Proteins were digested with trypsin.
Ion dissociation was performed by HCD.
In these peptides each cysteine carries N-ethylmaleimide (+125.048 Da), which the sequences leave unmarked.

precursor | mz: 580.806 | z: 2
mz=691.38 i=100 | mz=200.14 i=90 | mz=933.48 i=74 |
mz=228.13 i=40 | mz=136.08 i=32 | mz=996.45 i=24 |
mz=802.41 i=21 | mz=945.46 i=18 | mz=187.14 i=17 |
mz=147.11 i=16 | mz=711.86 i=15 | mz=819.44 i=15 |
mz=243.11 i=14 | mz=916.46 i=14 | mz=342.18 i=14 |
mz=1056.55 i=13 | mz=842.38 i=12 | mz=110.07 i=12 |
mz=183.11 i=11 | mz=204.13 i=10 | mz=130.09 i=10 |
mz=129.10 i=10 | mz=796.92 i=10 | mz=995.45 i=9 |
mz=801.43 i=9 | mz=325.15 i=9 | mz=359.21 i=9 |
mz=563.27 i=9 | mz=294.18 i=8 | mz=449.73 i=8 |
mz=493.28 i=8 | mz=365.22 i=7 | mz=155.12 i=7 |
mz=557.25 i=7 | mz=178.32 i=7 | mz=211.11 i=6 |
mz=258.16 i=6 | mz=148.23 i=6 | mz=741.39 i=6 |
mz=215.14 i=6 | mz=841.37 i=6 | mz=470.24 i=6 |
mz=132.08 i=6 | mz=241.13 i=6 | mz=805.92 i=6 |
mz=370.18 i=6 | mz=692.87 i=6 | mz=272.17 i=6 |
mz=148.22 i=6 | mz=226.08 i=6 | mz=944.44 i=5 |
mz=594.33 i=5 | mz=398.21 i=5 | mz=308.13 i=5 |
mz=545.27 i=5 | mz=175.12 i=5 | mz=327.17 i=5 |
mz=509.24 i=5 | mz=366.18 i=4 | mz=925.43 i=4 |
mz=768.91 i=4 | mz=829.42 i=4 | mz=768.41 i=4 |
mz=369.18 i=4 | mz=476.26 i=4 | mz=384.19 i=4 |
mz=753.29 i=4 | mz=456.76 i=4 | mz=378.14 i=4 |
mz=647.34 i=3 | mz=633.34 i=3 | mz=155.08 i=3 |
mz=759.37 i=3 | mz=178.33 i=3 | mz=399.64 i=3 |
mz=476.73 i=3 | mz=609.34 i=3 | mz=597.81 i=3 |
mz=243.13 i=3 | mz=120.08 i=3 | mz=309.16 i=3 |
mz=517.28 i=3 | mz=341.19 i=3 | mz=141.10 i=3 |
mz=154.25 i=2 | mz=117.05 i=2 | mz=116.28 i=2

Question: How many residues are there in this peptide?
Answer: 10 residues in total.

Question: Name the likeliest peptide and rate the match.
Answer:
- NLNQPTQAFK | almost certain

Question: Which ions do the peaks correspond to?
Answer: {"120.08": "imm F", "129.10": "y1-H2O", "130.09": "y1-NH3", "147.11": "y1", "200.14": "a2", "211.11": "b2-NH3", "228.13": "b2", "243.11": "int(NQ)", "294.18": "y2", "309.16": "int(QPT-H2O)", "325.15": "b3-NH3", "327.17": "int(QPT)", "342.18": "b3", "365.22": "y3", "398.21": "int(PTQA)", "470.24": "b4", "476.26": "y4-NH3", "493.28": "y4", "594.33": "y5", "691.38": "y6", "801.43": "y7-H2O", "802.41": "y7-NH3", "819.44": "y7", "916.46": "y8-NH3", "933.48": "y8"}

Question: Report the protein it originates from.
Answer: PolyA+ RNA export (AAT19DRAFT_8720, A0A2T0AI38, Rhodotorula toruloides), residues 236 to 245; the same sequence is also encoded elsewhere (other genes: 3).

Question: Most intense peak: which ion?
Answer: The peak at m/z 691.38 is assigned to y6, which represents the last 6 residues (PTQAFK), charge 1+.

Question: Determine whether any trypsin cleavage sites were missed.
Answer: No, none.

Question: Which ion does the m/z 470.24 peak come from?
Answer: m/z 470.24 is due to b4, that is, the first 4 residues (NLNQ), charge 1+.